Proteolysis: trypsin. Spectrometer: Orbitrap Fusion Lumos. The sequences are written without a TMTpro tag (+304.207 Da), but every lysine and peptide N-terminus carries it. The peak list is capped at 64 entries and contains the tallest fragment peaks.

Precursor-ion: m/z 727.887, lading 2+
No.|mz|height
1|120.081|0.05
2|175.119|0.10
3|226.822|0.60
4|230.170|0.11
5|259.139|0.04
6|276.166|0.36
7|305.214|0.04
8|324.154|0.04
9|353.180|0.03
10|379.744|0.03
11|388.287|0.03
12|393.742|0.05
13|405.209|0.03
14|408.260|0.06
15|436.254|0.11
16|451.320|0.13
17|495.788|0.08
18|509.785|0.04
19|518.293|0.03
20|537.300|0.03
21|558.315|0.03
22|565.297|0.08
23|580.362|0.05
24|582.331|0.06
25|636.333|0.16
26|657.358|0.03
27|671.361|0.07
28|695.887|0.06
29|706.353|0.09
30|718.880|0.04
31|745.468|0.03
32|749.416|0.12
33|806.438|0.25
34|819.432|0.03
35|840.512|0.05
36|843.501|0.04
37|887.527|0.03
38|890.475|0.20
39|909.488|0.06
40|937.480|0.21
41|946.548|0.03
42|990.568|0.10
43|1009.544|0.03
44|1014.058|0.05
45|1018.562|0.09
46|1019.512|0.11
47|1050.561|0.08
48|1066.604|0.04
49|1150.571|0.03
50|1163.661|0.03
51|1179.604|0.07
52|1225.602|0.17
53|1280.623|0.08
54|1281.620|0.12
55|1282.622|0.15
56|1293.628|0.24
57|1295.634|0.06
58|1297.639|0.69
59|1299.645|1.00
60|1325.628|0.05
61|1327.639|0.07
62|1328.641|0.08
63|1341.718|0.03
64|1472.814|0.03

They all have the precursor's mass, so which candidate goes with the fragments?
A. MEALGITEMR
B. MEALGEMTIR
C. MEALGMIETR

It's C: MEALGMIETR. How many b and y ions match? 10 for A, 10 for B and 16 for C.

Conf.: 99%
What each peak is: y1 (175.119), y2-NH3 (259.139), y2 (276.166), whole tag (305.214), y3 (405.209), a1 (408.260), b1 (436.254), y4 (518.293), a2 (537.300), b2 (565.297), b3 (636.333), y6 (706.353), precursor-H2O++ (718.880), b4 (749.416), b5 (806.438), y7 (819.432), y8 (890.475), a6 (909.488), b6 (937.480), y9 (1019.512), b7 (1050.561), b8 (1179.604)